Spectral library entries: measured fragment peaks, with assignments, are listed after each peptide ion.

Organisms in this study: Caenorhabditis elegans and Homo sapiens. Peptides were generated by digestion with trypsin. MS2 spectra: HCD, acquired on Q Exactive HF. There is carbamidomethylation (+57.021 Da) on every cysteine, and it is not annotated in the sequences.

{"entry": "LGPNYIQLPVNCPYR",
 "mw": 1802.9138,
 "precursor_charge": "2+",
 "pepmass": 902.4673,
 "ms2": [[128.082,0.09],[129.102,0.22],[130.087,0.13],[136.076,0.30,"immonium Y"],[147.113,0.26],[169.134,0.15,"internal-PV-CO"],[175.119,0.34,"y1"],[197.129,0.18,"internal-PV"],[199.181,0.09],[201.123,0.10],[212.103,0.34,"internal-PN"],[215.140,0.09],[218.150,0.09],[226.119,0.09],[258.146,0.09],[269.125,0.12,"internal-GPN"],[288.203,0.09],[325.189,0.14],[337.187,0.11],[365.183,0.10,"b4-NH3"],[375.167,0.25,"internal-PNY"],[404.190,0.11],[432.189,0.10,"internal-GPNY"],[435.234,0.11,"y3"],[485.310,0.09],[500.252,0.24],[500.356,0.09],[517.277,0.14,"a5"],[528.249,0.18,"b5-NH3"],[541.264,0.14],[545.273,0.17,"b5"],[595.264,0.09,"y4"],[613.335,0.10],[884.530,0.24],[905.432,1.00,"y7"],[1018.516,0.42,"y8"],[1129.549,0.16,"y9-NH3"],[1146.574,0.62,"y9"],[1259.655,0.39,"y10"],[1422.716,0.15,"y11"]]}
Confidence: 98%

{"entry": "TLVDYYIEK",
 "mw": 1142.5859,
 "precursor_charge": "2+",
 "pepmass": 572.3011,
 "ms2": [[84.045,0.10,"immonium E-H2O"],[84.081,0.20,"immonium K-NH3"],[86.097,0.71,"immonium L/I"],[101.071,0.18],[102.055,0.11,"immonium E"],[110.072,0.16],[119.082,0.06],[120.081,0.51],[129.102,0.26,"y1-H2O"],[130.086,0.12,"y1-NH3"],[136.076,0.39,"immonium Y"],[143.118,0.09],[147.113,0.28,"y1"],[157.134,0.05],[173.128,0.06],[175.119,0.13],[187.144,1.00,"a2"],[201.123,0.08],[203.118,0.39],[215.101,0.05,"internal-VD"],[215.139,0.26,"b2"],[230.113,0.06],[248.159,0.06],[251.122,0.35],[258.144,0.12,"y2-H2O"],[276.155,0.06,"y2"],[279.120,0.12],[299.138,0.06,"internal-YY-CO"],[327.133,0.05,"internal-YY"],[378.166,0.14,"internal-VDY"],[389.240,0.09,"y3"],[395.229,0.05],[442.161,0.07,"internal-DYY"],[624.298,0.15],[715.362,0.07,"y5"],[735.334,0.07],[752.357,0.06],[830.390,0.08,"y6"],[865.445,0.09],[929.461,0.12,"y7"]]}
Confidence: 99%

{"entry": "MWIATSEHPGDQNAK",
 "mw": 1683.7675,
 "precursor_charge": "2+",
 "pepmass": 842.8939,
 "ms2": [[129.103,0.18,"y1-H2O"],[130.086,0.13,"y1-NH3"],[136.075,0.10],[147.113,0.25,"y1"],[152.057,0.09],[159.091,0.11,"immonium W"],[175.119,0.39],[187.086,0.11],[199.180,0.14],[227.175,0.09],[272.173,0.14],[276.155,0.10],[288.202,0.34],[290.132,0.65,"a2"],[312.048,0.09],[318.127,1.00,"b2"],[366.178,0.28],[431.211,0.16,"b3"],[437.212,0.16],[507.237,0.11],[525.251,0.17],[529.272,0.10],[566.225,0.10],[581.326,0.12],[614.293,0.09,"y6-H2O"],[620.327,0.10],[627.786,0.10,"y12^2"],[684.330,0.11,"y13^2"],[729.353,0.65,"y7"],[753.356,0.13],[824.404,0.12],[833.867,0.09],[866.406,0.15,"y8"],[885.434,0.15],[958.484,0.48],[1070.526,0.10],[1082.478,0.13,"y10"],[1183.530,0.17,"y11"],[1254.566,0.37,"y12"],[1367.654,0.19,"y13"]]}
Confidence: 99%